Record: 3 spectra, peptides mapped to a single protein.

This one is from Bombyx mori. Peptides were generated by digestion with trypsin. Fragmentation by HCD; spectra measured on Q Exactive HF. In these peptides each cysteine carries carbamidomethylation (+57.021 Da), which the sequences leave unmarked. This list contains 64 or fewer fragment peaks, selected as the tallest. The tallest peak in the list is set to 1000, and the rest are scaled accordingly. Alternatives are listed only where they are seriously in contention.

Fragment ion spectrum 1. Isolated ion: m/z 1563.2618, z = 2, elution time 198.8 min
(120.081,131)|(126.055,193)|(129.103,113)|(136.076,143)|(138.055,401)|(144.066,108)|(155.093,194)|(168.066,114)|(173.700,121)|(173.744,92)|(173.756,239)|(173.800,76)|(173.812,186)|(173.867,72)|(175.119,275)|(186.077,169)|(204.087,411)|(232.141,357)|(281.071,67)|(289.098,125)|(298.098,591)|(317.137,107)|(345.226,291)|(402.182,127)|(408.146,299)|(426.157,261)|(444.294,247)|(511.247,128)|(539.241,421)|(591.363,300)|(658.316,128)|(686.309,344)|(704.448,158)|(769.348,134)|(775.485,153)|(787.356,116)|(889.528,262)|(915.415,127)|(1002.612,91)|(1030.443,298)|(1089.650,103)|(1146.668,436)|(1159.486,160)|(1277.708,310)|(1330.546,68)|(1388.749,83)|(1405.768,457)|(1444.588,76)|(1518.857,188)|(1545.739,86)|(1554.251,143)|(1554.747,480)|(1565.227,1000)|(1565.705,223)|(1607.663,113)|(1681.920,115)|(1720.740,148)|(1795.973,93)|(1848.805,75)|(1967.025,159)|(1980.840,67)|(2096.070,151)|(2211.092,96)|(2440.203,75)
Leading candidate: HCQLFTQDEGNNYIQMGSINALFVLGR
Chance of being right: 0.99
Ion assignments: 175.119 = y1, 232.141 = y2, 345.226 = y3, 444.294 = y4, 591.363 = y5, 704.448 = y6, 775.485 = y7, 889.528 = y8, 1002.612 = y9, 1089.650 = y10, 1146.668 = y11, 1277.708 = y12, 1405.768 = y13, 1518.857 = y14, 1681.920 = y15, 1795.973 = y16, 1967.025 = y18, 2096.070 = y19, 2211.092 = y20, 2440.203 = y22, 298.098 = b2, 426.157 = b3, 539.241 = b4, 686.309 = b5, 787.356 = b6, 915.415 = b7, 1030.443 = b8, 1159.486 = b9, 1330.546 = b11, 1444.588 = b12, 1607.663 = b13, 1720.740 = b14, 1848.805 = b15, 1388.749 = y13-NH3, 408.146 = b3-H2O, 769.348 = b6-H2O, 511.247 = a4, 658.316 = a5, 1554.251 = parent-H2O++, 1554.747 = parent-NH3++, 289.098 = internal-CQ, 402.182 = internal-CQL, 120.081 = imm F, 136.076 = imm Y

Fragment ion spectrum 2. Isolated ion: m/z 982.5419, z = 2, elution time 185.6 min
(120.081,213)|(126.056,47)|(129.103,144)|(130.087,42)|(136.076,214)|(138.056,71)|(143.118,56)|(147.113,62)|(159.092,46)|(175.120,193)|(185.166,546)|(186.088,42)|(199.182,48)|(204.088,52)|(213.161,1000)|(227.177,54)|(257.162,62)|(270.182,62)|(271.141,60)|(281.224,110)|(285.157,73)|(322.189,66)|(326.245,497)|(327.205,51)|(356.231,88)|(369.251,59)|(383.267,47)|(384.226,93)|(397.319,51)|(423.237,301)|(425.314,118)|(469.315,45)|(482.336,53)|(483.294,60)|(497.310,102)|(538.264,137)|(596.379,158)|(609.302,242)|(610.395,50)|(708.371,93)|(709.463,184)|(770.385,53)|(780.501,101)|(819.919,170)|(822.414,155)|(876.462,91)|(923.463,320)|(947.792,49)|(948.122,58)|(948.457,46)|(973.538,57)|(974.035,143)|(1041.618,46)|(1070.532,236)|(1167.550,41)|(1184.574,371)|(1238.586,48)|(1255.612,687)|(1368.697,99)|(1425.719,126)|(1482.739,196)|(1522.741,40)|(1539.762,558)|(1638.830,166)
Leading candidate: VLIVGGGIANFTNVADTFR
Chance of being right: 0.99
Ion assignments: 175.120 = y1, 322.189 = y2, 423.237 = y3, 538.264 = y4, 609.302 = y5, 708.371 = y6, 822.414 = y7, 923.463 = y8, 1070.532 = y9, 1184.574 = y10, 1255.612 = y11, 1368.697 = y12, 1425.719 = y13, 1482.739 = y14, 1539.762 = y15, 770.385 = y15++, 1638.830 = y16, 819.919 = y16++, 876.462 = y17++, 213.161 = b2, 326.245 = b3, 425.314 = b4, 482.336 = b5, 596.379 = b7, 709.463 = b8, 780.501 = b9, 1041.618 = b11, 1167.550 = y10-NH3, 1238.586 = y11-NH3, 1522.741 = y15-NH3, 185.166 = a2, 397.319 = a4, 973.538 = parent-H2O++, 186.088 = internal-AN, 199.182 = internal-LI-CO, 227.177 = internal-LI, 270.182 = internal-IVG, 271.141 = internal-VGGG, 285.157 = internal-NVA, 327.205 = internal-IVGG, 383.267 = internal-LIVG, 120.081 = imm F

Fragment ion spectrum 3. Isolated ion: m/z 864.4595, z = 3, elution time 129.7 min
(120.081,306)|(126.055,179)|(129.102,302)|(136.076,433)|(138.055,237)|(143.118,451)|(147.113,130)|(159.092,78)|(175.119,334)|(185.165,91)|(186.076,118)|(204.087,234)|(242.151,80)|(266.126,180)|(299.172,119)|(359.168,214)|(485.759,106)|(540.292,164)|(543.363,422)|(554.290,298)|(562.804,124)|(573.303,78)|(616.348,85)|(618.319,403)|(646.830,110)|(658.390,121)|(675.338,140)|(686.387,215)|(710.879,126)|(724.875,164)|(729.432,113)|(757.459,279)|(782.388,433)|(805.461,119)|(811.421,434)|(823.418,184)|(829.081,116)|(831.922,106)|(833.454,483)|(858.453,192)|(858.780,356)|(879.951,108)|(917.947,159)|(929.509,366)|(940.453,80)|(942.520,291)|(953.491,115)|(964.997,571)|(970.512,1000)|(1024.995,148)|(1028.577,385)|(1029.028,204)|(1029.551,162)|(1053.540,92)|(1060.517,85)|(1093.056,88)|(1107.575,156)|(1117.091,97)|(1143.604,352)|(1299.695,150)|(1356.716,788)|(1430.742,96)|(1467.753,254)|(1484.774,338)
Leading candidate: RSDTILFHHQGGVDVGDVDALAIR
Chance of being right: 0.99
Ion assignments: 175.119 = y1, 543.363 = y5, 658.390 = y6, 757.459 = y7, 929.509 = y9, 1028.577 = y10, 1143.604 = y11, 1299.695 = y13, 1356.716 = y14, 1484.774 = y15, 811.421 = y16++, 879.951 = y17++, 953.491 = y18++, 1117.091 = y21++, 359.168 = b3, 573.303 = b5, 686.387 = b6, 833.454 = b7, 970.512 = b8, 485.759 = b8++, 1107.575 = b9, 554.290 = b9++, 618.319 = b10++, 646.830 = b11++, 675.338 = b12++, 724.875 = b13++, 782.388 = b14++, 831.922 = b15++, 917.947 = b17++, 1024.995 = b19++, 1060.517 = b20++, 1467.753 = y15-NH3, 1430.742 = b13-H2O, 805.461 = a7, 942.520 = a8, 858.453 = parent-H2O+++, 858.780 = parent-NH3+++, 266.126 = internal-HQ, 120.081 = imm F

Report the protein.
ATP-citrate synthase (A0A8R2R5N8).

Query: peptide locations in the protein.
RSDTILFHHQGGVDVGDVDALAIR (127-150), VLIVGGGIANFTNVADTFR (337-355), HCQLFTQDEGNNYIQMGSINALFVLGR (1028-1054).

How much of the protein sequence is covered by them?
70 of its 1087 residues (6%).